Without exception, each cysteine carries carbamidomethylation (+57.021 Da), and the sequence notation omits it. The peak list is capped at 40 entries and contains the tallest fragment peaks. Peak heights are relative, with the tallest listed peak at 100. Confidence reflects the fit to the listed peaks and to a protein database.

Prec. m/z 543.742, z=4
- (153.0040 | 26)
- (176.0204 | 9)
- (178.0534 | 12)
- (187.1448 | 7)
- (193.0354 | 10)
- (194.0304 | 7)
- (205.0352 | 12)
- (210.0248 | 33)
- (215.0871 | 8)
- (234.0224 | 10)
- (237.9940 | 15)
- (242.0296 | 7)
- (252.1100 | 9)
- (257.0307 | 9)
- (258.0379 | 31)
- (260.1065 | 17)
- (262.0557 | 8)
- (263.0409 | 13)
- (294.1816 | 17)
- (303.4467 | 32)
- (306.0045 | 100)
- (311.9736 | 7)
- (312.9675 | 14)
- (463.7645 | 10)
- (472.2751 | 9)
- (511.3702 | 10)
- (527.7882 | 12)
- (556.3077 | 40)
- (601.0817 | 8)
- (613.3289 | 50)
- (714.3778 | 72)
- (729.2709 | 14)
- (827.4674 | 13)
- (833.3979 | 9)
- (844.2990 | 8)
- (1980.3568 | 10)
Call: KRLLPSCAQCNDCCDFK
Probability correct: 0.90
Could also be: -
Intensity explained: 10% | Backbone bonds with an ion: 6 of 16 | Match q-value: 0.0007 | Precursor neutral mass: 2170.939 Da | Stretches of unproven order: K1-L4, P5-A8, C10-N11, C13-D15, F16-K17
Explained peaks: 294.1816 [y2]; 463.7645 [b8^2]; 511.3702 [b4]; 527.7882 [b9^2]; 729.2709 [y5]; 844.2990 [y6]

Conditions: The sample was prepared from Drosophila virilis. Proteins were proteolysed with trypsin. The fragmentation method was HCD, and the measurements were made on Q Exactive HF.